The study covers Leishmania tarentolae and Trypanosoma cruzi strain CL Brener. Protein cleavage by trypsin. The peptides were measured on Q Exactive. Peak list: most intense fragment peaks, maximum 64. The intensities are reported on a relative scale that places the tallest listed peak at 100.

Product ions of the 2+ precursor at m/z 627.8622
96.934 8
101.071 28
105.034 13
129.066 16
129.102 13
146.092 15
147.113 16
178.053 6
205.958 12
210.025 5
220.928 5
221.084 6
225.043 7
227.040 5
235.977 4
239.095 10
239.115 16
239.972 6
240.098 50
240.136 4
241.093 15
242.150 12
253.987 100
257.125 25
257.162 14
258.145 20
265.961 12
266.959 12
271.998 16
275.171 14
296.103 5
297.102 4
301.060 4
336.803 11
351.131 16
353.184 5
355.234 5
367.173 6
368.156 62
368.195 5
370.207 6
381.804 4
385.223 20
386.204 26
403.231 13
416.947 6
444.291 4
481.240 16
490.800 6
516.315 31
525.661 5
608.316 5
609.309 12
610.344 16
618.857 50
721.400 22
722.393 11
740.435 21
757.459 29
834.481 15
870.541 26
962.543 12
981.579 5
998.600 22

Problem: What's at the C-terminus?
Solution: Lysine, K.

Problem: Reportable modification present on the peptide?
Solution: No, there is none to report.

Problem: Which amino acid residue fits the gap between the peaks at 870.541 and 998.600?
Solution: Gap: 128.059 | Match: glutamine (Q) | Residue mass: 128.059

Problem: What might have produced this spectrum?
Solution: QQQLQLLQQK
P(correct): 99%
Next best: nothing close

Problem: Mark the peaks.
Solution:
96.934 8 ?
101.071 28 a1
105.034 13 ?
129.066 16 ?
129.102 13 y1-H2O
146.092 15 ?
147.113 16 y1
178.053 6 ?
205.958 12 ?
210.025 5 ?
220.928 5 ?
221.084 6 ?
225.043 7 ?
227.040 5 ?
235.977 4 ?
239.095 10 ?
239.115 16 b2-H2O
239.972 6 ?
240.098 50 b2-NH3
240.136 4 ?
241.093 15 ?
242.150 12 int QL
253.987 100 ?
257.125 25 b2
257.162 14 y2-H2O
258.145 20 y2-NH3
265.961 12 ?
266.959 12 ?
271.998 16 ?
275.171 14 y2
296.103 5 ?
297.102 4 ?
301.060 4 ?
336.803 11 ?
351.131 16 ?
353.184 5 ?
355.234 5 int LQL
367.173 6 b3-H2O
368.156 62 b3-NH3
368.195 5 ?
370.207 6 int QQL
381.804 4 ?
385.223 20 y3-H2O
386.204 26 y3-NH3
403.231 13 y3
416.947 6 ?
444.291 4 ?
481.240 16 b4-NH3
490.800 6 ?
516.315 31 y4
525.661 5 ?
608.316 5 b5-H2O
609.309 12 ?
610.344 16 ?
618.857 50 prec-H2O++
721.400 22 b6-H2O
722.393 11 ?
740.435 21 y6-NH3
757.459 29 y6
834.481 15 b7-H2O
870.541 26 y7
962.543 12 b8-H2O
981.579 5 y8-NH3
998.600 22 y8

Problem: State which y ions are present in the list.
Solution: y1, y2, y3, y4, y6, y7 and y8.